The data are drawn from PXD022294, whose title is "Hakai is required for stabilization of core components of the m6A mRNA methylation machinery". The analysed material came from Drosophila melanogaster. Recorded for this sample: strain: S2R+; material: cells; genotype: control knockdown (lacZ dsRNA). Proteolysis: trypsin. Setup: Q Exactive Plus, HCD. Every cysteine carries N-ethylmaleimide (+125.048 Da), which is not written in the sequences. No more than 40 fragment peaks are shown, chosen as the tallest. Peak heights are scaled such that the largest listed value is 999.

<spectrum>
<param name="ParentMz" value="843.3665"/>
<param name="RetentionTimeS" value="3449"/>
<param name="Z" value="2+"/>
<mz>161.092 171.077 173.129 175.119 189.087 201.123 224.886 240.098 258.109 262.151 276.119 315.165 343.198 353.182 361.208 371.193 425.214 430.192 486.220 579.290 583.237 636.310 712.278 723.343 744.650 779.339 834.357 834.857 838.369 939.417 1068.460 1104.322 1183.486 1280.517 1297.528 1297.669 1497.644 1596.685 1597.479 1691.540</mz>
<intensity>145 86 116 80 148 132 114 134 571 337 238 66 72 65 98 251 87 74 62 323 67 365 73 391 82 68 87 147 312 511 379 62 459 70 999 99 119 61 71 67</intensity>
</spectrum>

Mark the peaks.
175.119,y1 +R
262.151,y2 +S
425.214,y3 +Y
579.290,y5 +PG
636.310,y6 +G
723.343,y7 +S
838.369,y8 +D
939.417,y9 +T
1068.460,y10 +E
1183.486,y11 +D
1297.528,y12 +N
1497.644,y14 +SI
189.087,b2 +TS
276.119,b3 +S
583.237,y11-H2O^2
171.077,b2-H2O
258.109,b3-H2O
371.193,b4-H2O
486.220,b5-NH3
161.092,a2
834.357,p-H2O^2
834.857,p-NH3^2
173.129,SI-CO internal
201.123,SI internal
315.165,SIN internal
430.192,SIND internal

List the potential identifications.
TSSINDETDSGPGYSR
Est. probability: 0.99

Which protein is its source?
MIP06744p (raptor-RA, C3KKC3), residues 1082 to 1097; the same sequence is also encoded elsewhere (other genes: 2).

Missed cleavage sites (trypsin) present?
None present.